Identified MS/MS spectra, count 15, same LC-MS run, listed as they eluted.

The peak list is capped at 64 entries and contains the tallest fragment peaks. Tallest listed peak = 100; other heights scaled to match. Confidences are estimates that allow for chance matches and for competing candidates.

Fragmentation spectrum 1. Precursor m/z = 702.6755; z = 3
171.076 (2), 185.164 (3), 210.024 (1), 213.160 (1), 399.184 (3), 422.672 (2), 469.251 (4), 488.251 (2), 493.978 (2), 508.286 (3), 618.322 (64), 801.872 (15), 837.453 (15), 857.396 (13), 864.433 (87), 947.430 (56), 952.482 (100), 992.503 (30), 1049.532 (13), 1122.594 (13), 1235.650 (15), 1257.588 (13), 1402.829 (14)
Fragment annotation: 508.29 is y4 | 864.43 is y7 | 992.50 is y8 | 801.87 is y13²⁺ | 947.43 is y15²⁺ | 213.16 is b2 | 857.40 is y14-NH3²⁺ | 185.16 is a2
Suggested sequence: VIYQTEDHQQPC[Carbamidomethyl]VSFVR (90%)
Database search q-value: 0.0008

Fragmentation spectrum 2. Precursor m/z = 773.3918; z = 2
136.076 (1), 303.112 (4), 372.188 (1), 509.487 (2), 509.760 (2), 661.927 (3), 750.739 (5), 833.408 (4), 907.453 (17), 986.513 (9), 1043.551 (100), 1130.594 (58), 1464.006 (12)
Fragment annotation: 833.41 is y8 | 1043.55 is y10 | 1130.59 is y11 | 303.11 is b3 | 372.19 is int(GNIS)
Suggested sequence: MGNISPLTGSNGEIR (90%)
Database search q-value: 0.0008

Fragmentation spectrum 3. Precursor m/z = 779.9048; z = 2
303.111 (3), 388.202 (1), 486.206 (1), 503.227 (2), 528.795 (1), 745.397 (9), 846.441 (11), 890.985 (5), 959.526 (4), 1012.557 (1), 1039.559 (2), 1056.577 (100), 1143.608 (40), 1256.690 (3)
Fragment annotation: 745.40 is y7 | 846.44 is y8 | 959.53 is y9 | 1056.58 is y10 | 528.80 is y10²⁺ | 1143.61 is y11 | 1256.69 is y12 | 303.11 is b3 | 503.23 is b5 | 1039.56 is y10-NH3 | 486.21 is b5-NH3
Suggested sequence: MGNLSPLTGTNGQIR (90%)
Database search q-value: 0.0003

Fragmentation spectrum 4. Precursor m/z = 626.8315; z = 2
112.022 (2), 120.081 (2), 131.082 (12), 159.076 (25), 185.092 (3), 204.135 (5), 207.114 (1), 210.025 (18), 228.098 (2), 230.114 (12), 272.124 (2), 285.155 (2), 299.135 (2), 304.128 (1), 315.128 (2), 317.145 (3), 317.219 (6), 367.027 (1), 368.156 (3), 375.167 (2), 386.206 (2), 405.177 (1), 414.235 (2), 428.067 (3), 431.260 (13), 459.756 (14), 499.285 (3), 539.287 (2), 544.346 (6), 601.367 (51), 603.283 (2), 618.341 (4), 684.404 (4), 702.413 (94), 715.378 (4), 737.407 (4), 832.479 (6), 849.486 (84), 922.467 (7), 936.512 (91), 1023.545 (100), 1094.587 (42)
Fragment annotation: 204.14 is y2 | 317.22 is y3 | 431.26 is y4 | 544.35 is y5 | 601.37 is y6 | 702.41 is y7 | 849.49 is y8 | 936.51 is y9 | 1023.55 is y10 | 1094.59 is y11 | 159.08 is b2 | 230.11 is b3 | 317.15 is b4 | 414.24 is y4-NH3 | 684.40 is y7-H2O | 459.76 is y9-H2O²⁺ | 539.29 is y11-NH3²⁺ | 299.14 is b4-H2O | 131.08 is a2 | 285.16 is int(GLN) | 386.21 is int(TGLN) | 120.08 is Imm-F
Suggested sequence: SAASSFTGLNLGK (99%)
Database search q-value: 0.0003

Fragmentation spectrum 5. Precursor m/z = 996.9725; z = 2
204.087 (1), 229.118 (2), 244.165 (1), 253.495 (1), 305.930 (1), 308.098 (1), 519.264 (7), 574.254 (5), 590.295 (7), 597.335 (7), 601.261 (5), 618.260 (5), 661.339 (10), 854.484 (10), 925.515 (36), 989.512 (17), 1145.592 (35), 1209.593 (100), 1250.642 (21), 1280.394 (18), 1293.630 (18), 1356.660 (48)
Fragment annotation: 244.17 is y2 | 519.26 is y5 | 590.30 is y6 | 661.34 is y7 | 989.51 is y11 | 1209.59 is y13 | 1356.66 is y14 | 229.12 is b2 | 597.34 is y7-CH4SO | 925.52 is y11-CH4SO | 1145.59 is y13-CH4SO
Suggested sequence: VESASYFGYATGVAAGM[Oxidation]APK (90%)
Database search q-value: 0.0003

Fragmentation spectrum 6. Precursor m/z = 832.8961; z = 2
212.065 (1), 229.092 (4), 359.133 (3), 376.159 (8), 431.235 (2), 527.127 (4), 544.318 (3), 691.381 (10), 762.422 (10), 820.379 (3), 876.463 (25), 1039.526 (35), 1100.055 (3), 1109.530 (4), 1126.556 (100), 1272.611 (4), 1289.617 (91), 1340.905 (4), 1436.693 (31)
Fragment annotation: 431.24 is y4 | 544.32 is y5 | 691.38 is y6 | 762.42 is y7 | 876.46 is y8 | 1039.53 is y9 | 1126.56 is y10 | 1289.62 is y11 | 1436.69 is y12 | 229.09 is b2 | 376.16 is b3 | 1109.53 is y10-NH3 | 212.07 is b2-NH3 | 359.13 is b3-NH3
Suggested sequence: NNFYSYNAFINAAR (99%)
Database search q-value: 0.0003

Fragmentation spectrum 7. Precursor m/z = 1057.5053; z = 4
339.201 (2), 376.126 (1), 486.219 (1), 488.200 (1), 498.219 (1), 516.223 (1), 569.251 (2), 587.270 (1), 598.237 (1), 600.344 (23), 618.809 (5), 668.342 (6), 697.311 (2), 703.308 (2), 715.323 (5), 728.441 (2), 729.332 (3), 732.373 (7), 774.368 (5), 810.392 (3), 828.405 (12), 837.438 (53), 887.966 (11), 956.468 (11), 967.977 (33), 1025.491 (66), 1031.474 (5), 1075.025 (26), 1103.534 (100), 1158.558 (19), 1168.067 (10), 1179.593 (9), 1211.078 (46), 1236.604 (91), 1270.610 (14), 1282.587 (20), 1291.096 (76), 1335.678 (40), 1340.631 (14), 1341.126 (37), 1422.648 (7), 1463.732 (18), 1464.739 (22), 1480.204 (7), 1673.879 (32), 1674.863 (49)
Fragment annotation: 600.34 is y5 | 728.44 is y6 | 1179.59 is y10 | 1236.60 is y11 | 618.81 is y11²⁺ | 1335.68 is y12 | 668.34 is y12²⁺ | 1463.73 is y13 | 732.37 is y13²⁺ | 1673.88 is y15 | 837.44 is y15²⁺ | 887.97 is y16²⁺ | 967.98 is y17²⁺ | 1025.49 is y18²⁺ | 1075.03 is y19²⁺ | 1103.53 is y20²⁺ | 1211.08 is y22²⁺ | 1291.10 is y23²⁺ | 1340.63 is y24²⁺ | 516.22 is b5 | 587.27 is b6 | 715.32 is b7 | 828.41 is b8 | 956.47 is b9 | 1270.61 is b12 | 1158.56 is y21-H2O²⁺ | 1282.59 is y23-NH3²⁺ | 498.22 is b5-H2O | 569.25 is b6-H2O | 697.31 is b7-H2O | 810.39 is b8-H2O | 339.20 is int(PIQ) | 376.13 is int(C[Carbamidomethyl]SQ) | 1341.13 is y24²⁺ M+1 | 1464.74 is y13 M+1
Suggested sequence: VEATDAQLQSNINYVC[Carbamidomethyl]SQGVDC[Carbamidomethyl]TPIQVGGSC[Carbamidomethyl]FKPNTIR (99%)
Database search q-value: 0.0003

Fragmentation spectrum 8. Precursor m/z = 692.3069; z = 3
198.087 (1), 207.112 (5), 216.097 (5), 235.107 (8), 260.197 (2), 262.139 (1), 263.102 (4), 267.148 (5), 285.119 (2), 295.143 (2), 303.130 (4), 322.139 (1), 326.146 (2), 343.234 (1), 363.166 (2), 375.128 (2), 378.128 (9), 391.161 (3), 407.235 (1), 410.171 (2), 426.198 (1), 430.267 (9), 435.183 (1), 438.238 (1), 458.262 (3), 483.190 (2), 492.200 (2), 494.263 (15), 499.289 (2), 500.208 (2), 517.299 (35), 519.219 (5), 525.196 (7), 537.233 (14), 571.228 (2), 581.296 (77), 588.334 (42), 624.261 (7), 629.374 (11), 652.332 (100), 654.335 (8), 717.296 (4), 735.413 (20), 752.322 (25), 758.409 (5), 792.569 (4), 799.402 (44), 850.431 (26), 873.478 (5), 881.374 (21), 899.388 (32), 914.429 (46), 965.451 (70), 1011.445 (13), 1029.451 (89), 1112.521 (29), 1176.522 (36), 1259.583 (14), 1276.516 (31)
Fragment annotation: 260.20 is y2 | 407.24 is y3 | 494.26 is y4 | 581.30 is y5 | 652.33 is y6 | 799.40 is y7 | 914.43 is y8 | 1029.45 is y9 | 1176.52 is y10 | 235.11 is b2 | 322.14 is b3 | 537.23 is b5 | 624.26 is b6 | 752.32 is b7 | 899.39 is b8 | 1276.52 is b11 | 343.23 is y3-CH4SO | 430.27 is y4-CH4SO | 517.30 is y5-CH4SO | 588.33 is y6-CH4SO | 850.43 is y8-CH4SO | 965.45 is y9-CH4SO | 1011.45 is y9-H2O | 1112.52 is y10-CH4SO | 391.16 is b4-H2O | 519.22 is b5-H2O | 881.37 is b8-H2O | 207.11 is a2 | 198.09 is int(SQ-H2O) | 216.10 is int(SQ) | 263.10 is int(FD) | 267.15 is int(FF-CO) | 285.12 is int(SSQ-H2O) | 295.14 is int(FF) | 303.13 is int(SSQ) | 363.17 is int(SQF) | 378.13 is int(FDD) | 410.17 is int(FFD) | 525.20 is int(FFDD)
Suggested sequence: YASSQSQFFDDFASSM[Oxidation]IK (99%)
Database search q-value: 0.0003

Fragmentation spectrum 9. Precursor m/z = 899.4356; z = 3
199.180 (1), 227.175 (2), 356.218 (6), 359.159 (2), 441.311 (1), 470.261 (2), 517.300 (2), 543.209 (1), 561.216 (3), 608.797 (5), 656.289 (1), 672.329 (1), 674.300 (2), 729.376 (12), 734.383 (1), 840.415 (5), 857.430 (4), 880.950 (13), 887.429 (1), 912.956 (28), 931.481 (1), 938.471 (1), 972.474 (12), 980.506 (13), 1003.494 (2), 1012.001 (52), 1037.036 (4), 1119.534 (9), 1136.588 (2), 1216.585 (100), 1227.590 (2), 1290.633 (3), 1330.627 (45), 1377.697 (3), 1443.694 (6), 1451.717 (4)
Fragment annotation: 734.38 is y6 | 1136.59 is y9 | 912.96 is y15²⁺ | 1012.00 is y17²⁺ | 359.16 is b4 | 561.22 is b6 | 674.30 is b7 | 880.95 is y15-CH4SO²⁺ | 1003.49 is y17-NH3²⁺ | 543.21 is b6-H2O | 656.29 is b7-H2O
Suggested sequence: SGVDSDIPTPFESLDVM[Oxidation]RPQFTNK (90%)
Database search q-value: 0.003

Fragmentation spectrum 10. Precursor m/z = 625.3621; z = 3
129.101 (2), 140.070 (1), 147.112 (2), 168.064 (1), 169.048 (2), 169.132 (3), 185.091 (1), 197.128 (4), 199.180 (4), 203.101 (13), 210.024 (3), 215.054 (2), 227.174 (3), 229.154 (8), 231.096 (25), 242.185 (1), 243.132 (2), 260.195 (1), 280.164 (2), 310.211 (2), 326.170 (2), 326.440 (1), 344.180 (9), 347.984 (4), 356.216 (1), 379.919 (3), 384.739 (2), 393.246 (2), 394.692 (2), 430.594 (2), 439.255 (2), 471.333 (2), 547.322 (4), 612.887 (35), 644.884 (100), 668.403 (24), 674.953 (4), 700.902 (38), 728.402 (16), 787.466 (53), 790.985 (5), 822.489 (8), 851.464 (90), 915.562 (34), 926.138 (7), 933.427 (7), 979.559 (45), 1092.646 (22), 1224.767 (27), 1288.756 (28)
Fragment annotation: 147.11 is y1 | 260.20 is y2 | 851.46 is y7 | 979.56 is y8 | 1092.65 is y9 | 1288.76 is y11 | 644.88 is y11²⁺ | 822.49 is y14²⁺ | 231.10 is b2 | 344.18 is b3 | 129.10 is y1-H2O | 242.19 is y2-H2O | 787.47 is y7-CH4SO | 915.56 is y8-CH4SO | 1224.77 is y11-CH4SO | 612.89 is y11-CH4SO²⁺ | 326.17 is b3-H2O | 439.26 is b4-H2O | 203.10 is a2 | 169.13 is int(PV-CO) | 197.13 is int(PV) | 199.18 is int(LI-CO) | 227.17 is int(LI) | 243.13 is int(EL) | 310.21 is int(PVI) | 356.22 is int(ELI)
Suggested sequence: TELIEPVIKPM[Oxidation]LSFLK (99%)
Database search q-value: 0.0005

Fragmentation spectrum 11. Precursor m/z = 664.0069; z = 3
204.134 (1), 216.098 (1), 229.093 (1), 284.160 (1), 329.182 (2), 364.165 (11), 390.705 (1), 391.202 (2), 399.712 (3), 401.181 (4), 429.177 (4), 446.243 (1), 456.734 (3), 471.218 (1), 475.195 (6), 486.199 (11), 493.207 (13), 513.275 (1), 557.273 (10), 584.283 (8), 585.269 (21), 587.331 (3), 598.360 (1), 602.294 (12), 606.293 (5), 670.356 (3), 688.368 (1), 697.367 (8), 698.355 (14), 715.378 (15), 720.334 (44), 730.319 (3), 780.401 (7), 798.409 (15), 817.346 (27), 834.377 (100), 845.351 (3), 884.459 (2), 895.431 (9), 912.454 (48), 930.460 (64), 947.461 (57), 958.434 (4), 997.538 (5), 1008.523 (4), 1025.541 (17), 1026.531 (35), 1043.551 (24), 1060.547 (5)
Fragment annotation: 204.13 is y2 | 364.17 is y3 | 493.21 is y4 | 606.29 is y5 | 720.33 is y7 | 834.38 is y8 | 947.46 is y9 | 1060.55 is y10 | 602.29 is b6 | 715.38 is b7 | 930.46 is b9 | 1043.55 is b10 | 475.20 is y4-H2O | 817.35 is y8-NH3 | 429.18 is b4-NH3 | 486.20 is b5-NH3 | 584.28 is b6-H2O | 585.27 is b6-NH3 | 697.37 is b7-H2O | 698.36 is b7-NH3 | 798.41 is b8-H2O | 912.45 is b9-H2O | 1025.54 is b10-H2O | 1026.53 is b10-NH3 | 216.10 is int(TN) | 229.09 is int(NGG) | 329.18 is int(ITN)
Suggested sequence: QPGYGVITNIINGGIEC[Carbamidomethyl]GK (99%)
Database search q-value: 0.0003

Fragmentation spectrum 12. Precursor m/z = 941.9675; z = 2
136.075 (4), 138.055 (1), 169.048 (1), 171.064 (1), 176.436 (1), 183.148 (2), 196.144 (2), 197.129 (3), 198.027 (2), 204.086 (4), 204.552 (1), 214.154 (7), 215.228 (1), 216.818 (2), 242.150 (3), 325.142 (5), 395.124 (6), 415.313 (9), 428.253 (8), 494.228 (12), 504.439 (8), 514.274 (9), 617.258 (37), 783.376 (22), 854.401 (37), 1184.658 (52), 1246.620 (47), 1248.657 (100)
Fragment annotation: 494.23 is y4 | 783.38 is y7 | 854.40 is y8 | 1248.66 is y12 | 242.15 is b2 | 1184.66 is y12-CH4SO | 617.26 is b5-H2O | 214.15 is a2 | 136.08 is Imm-Y
Suggested sequence: QLYDDPIAIAAFAAM[Oxidation]EK (90%)
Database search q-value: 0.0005

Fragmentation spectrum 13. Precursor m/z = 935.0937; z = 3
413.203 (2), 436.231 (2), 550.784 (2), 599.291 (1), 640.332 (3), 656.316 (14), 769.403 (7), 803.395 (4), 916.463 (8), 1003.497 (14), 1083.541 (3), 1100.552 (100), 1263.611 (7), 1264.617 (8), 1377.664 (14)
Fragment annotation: 436.23 is y3 | 599.29 is y4 | 656.32 is y5 | 769.40 is y6 | 916.46 is y7 | 1003.50 is y8 | 1100.55 is y9 | 550.78 is y9²⁺ | 1263.61 is y10 | 1377.66 is y11 | 803.40 is y13²⁺ | 1083.54 is y9-NH3 | 413.20 is int(PSLD) | 640.33 is int(PSLDLN) | 1264.62 is y10 M+1
Suggested sequence: SSTYTC[Carbamidomethyl]SNPSLDLNYPSFIGYFNR (90%)
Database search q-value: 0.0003

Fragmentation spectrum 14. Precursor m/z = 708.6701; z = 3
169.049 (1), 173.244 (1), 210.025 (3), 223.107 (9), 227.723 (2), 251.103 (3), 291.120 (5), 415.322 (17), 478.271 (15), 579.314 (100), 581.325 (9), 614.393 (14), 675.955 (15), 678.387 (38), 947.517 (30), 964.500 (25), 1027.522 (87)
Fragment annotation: 478.27 is y4 | 579.31 is y5 | 678.39 is y6 | 1027.52 is y9 | 251.10 is b2 | 614.39 is y6-CH4SO | 223.11 is a2
Suggested sequence: SYSNNPSSFISDFVTAM[Oxidation]IK (90%)
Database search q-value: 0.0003

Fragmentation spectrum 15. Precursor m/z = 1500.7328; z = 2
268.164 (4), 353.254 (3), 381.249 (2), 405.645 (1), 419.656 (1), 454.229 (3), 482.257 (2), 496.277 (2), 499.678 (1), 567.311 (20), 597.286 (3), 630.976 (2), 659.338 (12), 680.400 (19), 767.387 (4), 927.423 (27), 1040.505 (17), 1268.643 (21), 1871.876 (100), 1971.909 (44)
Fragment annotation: 482.26 is y4 | 597.29 is y5 | 767.39 is y7 | 927.42 is y8 | 1040.51 is y9 | 1971.91 is y17 | 454.23 is b5 | 567.31 is b6 | 680.40 is b7 | 268.16 is int(PGL) | 381.25 is int(PGLI) | 659.34 is int(PGLIYD)
Suggested sequence: ALDPGLIYDATPEDYVNLLC[Carbamidomethyl]GLDFTSK (90%)
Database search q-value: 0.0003

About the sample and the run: Digestion protease: trypsin. Instrument used: Q Exactive.